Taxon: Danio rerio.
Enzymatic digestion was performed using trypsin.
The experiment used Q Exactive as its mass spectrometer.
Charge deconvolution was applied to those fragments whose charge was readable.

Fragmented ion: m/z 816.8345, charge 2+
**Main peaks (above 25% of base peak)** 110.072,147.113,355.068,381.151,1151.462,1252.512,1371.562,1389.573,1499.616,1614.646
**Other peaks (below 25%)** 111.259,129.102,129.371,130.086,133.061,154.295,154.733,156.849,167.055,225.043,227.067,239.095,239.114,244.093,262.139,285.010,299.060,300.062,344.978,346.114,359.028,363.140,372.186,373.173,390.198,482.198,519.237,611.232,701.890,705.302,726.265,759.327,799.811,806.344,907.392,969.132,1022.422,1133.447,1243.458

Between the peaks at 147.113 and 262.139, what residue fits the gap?
The interval measures 115.026 and matches aspartate (D), residue mass 115.027.

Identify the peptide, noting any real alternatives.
{"DQHTEDTTGEEQDK": "99%"}

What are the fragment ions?
- imm H, 110.072
- y1-18, 129.102
- y1-17, 130.086
- y1, 147.113
- b2-17, 227.067
- int(HT), 239.114
- b2, 244.093
- y2, 262.139
- b3-18, 363.140
- y3-18, 372.186
- y3-17, 373.173
- b3, 381.151
- y3, 390.198
- b4, 482.198
- y4, 519.237
- b5, 611.232
- y6, 705.302
- b6, 726.265
- y13^2, 759.327
- y7, 806.344
- y8, 907.392
- y9, 1022.422
- y10-18, 1133.447
- y10, 1151.462
- b11, 1243.458
- y11, 1252.512
- y12-18, 1371.562
- y12, 1389.573
- y13-18, 1499.616

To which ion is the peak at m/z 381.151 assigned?
The peak at m/z 381.151 is the ion b3, which here means the first 3 residues (DQH), charge 1+.

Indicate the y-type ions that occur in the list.
y1, y2, y3, y4, y6, y7, y8, y9, y10, y11, y12 and y13.

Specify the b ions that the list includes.
b2, b3, b4, b5, b6 and b11.

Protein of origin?
Enolase-phosphatase E1 (si:ch211-137a8.4, X1WH50), residues 97 to 110.